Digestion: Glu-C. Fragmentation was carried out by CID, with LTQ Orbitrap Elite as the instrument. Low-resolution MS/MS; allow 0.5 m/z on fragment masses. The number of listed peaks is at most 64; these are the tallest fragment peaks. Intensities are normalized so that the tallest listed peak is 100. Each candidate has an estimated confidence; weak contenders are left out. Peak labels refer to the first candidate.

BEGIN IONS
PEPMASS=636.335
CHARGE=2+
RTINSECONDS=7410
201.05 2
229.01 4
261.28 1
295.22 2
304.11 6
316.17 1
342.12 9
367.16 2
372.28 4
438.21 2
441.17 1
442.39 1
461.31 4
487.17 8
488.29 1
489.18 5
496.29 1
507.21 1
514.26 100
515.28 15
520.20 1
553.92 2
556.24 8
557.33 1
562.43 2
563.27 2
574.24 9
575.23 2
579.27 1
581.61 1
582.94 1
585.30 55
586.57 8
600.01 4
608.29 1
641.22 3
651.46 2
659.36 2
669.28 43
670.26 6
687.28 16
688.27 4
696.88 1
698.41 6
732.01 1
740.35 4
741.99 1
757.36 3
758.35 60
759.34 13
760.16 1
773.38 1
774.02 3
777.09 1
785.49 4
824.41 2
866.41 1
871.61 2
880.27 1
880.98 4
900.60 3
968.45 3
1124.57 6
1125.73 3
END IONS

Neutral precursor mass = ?
A neutral mass of 1270.655 Da follows from (m/z − 1.00728) × 2.

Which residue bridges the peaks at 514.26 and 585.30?
The distance between the peaks is 71.04, which fits the residue mass of alanine (A), 71.04.

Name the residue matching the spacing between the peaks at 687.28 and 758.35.
With a residue mass of 71.04, alanine (A) matches the gap of 71.07.

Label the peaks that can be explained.
y4 514.26
b7 758.35
y5 585.30
b6-H2O 669.28
b6 687.28
y4 M+1 515.28
b7 M+1 759.34
b5 574.24
b5-H2O 556.24
b4 487.17
y6 698.41
b10 1124.57
y2 304.11
b7-H2O 740.35
y7 785.49
b6 M+1 688.27
b3 372.28
b10 M+1 1125.73
b9 968.45
b5 M+1 575.23
b4 M+1 488.29
b5-H2O M+1 557.33

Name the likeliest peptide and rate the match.
  (pyro)-QFLDSIAPLRE	0.99